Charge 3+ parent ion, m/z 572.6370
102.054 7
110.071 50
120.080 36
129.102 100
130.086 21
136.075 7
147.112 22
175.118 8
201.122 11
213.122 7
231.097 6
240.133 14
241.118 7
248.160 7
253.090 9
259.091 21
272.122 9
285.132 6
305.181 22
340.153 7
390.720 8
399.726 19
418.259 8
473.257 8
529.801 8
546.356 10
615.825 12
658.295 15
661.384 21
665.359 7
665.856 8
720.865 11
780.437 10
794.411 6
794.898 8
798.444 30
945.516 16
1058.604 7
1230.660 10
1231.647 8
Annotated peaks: 147.11 -> y1, 248.16 -> y2, 305.18 -> y3, 418.26 -> y4, 546.36 -> y5, 661.38 -> y6, 798.44 -> y7, 399.73 -> y7 2+, 945.52 -> y8, 473.26 -> y8 2+, 1058.60 -> y9, 529.80 -> y9 2+, 615.83 -> y11 2+, 665.36 -> y12 2+, 794.41 -> y14 2+, 658.30 -> b6, 129.10 -> y1-H2O, 130.09 -> y1-NH3, 201.12 -> y4-NH3 2+, 780.44 -> y7-H2O, 390.72 -> y7-H2O 2+, 720.87 -> y13-H2O 2+, 240.13 -> b2-H2O, 241.12 -> b2-NH3, 231.10 -> int(EE-CO), 253.09 -> int(HD), 259.09 -> int(EE), 272.12 -> int(VGD), 285.13 -> int(FH), 102.05 -> immonium E, 110.07 -> immonium H, 120.08 -> immonium F, 665.86 -> y12 2+ M+1
Best hit: KEEVGDLFHDKLGTK
Assignment confidence: confident, 99%
Lower-ranked matches: n/a
Formula: C76H122N20O25
Calculated monoisotopic mass: 1714.8890 Da
Precursor mass error: +0.1 ppm
Bond coverage: 12 of 14
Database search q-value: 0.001

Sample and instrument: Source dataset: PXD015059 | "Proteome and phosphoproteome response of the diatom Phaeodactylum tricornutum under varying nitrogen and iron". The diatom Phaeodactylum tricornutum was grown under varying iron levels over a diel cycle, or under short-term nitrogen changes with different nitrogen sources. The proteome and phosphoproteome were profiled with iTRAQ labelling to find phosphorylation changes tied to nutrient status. Experimental condition: organism: Phaeodactylum tricornutum; material: cells. Protease used: trypsin. What were the spectra measured on? LTQ Orbitrap Velos.